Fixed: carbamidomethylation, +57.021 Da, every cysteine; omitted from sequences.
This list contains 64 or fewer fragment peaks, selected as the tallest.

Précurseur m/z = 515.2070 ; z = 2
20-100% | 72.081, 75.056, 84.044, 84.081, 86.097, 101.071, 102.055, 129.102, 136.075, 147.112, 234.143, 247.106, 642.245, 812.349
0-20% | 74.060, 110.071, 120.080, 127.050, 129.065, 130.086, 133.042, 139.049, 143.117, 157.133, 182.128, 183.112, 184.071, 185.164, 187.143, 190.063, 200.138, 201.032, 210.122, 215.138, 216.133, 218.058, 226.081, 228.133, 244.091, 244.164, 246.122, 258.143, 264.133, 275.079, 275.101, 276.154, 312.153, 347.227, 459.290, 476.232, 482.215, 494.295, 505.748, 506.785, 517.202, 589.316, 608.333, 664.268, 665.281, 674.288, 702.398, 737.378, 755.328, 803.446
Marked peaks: 86.097 Imm-L/I; 812.349 y6; 642.245 y4; 218.058 b2; 120.080 Imm-F; 275.079 b3; 482.215 y3; 190.063 a2; 755.328 y5; 133.042 Imm-C(cam)
Proposed sequence: GCGLCCRF
Confidence in the match: tentative, 50%
Lower-ranked matches: GCGICCRF (tentative, 50%)
Measured neutral mass: 1028.399 Da
Apparently also in the isolation window: QVTLLAEEK, 2+, precursor 515.79. Ions: 147.112 y1; 228.133 b2; 276.154 y2; 476.232 y4; 589.316 y5; 702.398 y6; 803.446 y7

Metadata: Derived from Sparus aurata. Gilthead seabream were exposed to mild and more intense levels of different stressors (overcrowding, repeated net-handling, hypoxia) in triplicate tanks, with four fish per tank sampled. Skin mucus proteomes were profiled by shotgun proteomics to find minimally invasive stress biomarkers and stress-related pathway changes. Conditions of this sample: material: skin mucus; treatment: hypoxia. The enzyme used for digestion was trypsin. Instrument of acquisition: Q Exactive.